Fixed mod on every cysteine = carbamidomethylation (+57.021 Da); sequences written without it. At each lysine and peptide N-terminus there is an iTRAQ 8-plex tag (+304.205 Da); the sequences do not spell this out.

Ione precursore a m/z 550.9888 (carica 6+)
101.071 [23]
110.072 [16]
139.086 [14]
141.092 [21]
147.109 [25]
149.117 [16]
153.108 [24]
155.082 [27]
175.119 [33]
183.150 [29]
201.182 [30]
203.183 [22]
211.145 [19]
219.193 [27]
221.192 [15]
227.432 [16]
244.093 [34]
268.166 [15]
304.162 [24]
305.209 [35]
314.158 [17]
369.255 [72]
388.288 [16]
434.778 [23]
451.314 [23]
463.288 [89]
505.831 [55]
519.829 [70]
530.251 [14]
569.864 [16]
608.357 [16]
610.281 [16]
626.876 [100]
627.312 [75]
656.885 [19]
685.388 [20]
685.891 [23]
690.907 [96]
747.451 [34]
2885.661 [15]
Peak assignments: 101.071 immonium Q, 155.082 int. GP, 175.119 y1+, 183.150 int. PL-CO, 211.145 int. PL, 244.093 int. DQ, 268.166 int. PLG, 304.162 y2+, 314.158 y5++, 369.255 b1++, 434.778 b2++, 463.288 b3++, 519.829 b4++, 530.251 y4+, 608.357 y8++, 610.281 y5-NH3+, 626.876 b6++, 627.312 y5+, 656.885 y9++, 685.388 y10++, 685.891 y10++ M+1, 690.907 b7++, 747.451 b8++
Shortlist:
1. KMGLVDQLVEPLGPGVKPPEER [confident, 99%]
Theoretical neutral mass: 3299.9043 Da
Error: -4.6 ppm
Matched intensity: 70%
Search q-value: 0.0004
Measured neutral mass: 3299.889 Da
Order taken from the database: V5-D6, V9-L12, G15-K17, P19-E20

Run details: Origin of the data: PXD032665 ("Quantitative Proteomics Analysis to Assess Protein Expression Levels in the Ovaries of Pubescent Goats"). Source organism: Capra hircus. The sample: strain: Anhui white goat; material: ovary; itraq mix: prepubertal and pubertal ovaries. Protease for the digest: trypsin. Instrument used: Q Exactive HF.